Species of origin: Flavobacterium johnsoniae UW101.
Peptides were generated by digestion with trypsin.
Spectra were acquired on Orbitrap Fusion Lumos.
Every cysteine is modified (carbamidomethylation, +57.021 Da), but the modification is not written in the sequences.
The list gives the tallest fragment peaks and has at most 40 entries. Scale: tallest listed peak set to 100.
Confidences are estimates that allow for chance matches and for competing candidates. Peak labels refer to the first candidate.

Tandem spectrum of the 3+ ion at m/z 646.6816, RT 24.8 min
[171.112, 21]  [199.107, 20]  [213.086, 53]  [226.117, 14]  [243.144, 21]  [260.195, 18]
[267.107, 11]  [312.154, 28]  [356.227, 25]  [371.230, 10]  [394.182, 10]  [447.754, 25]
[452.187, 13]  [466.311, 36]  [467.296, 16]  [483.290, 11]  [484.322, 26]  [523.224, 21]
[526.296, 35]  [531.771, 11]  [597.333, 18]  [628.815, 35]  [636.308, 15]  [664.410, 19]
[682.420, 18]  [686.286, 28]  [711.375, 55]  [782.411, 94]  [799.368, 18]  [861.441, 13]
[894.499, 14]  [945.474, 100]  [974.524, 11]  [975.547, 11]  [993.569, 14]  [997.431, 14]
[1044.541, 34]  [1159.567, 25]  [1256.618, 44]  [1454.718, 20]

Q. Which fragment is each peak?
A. 171.11 internal-PT-CO, 199.11 internal-PT, 213.09 internal-PD, 226.12 b2-NH3, 243.14 b2, 260.20 y2, 267.11 internal-HE, 312.15 internal-PDV, 356.23 internal-NKL, 371.23 y3-H2O, 394.18 internal-ANAH, 447.75 b8++, 452.19 internal-NAHE, 466.31 b4-H2O, 467.30 b4-NH3, 484.32 b4, 526.30 y4, 597.33 y5, 628.82 y11++, 664.41 b6-H2O, 682.42 b6, 711.38 y6, 782.41 y7, 894.50 b8, 945.47 y8, 993.57 b9, 1044.54 y9, 1159.57 y10, 1256.62 y11, 1454.72 y13

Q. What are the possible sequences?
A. KNKLPTPDVYANAHELK
Conf.: 0.99

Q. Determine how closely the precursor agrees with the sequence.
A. The calculated m/z comes out at 646.6863, for an error of -7.3 ppm.

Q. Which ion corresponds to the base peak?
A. At m/z 945.474 the ion is y8, which denotes the last 8 residues (YANAHELK), charge 1+.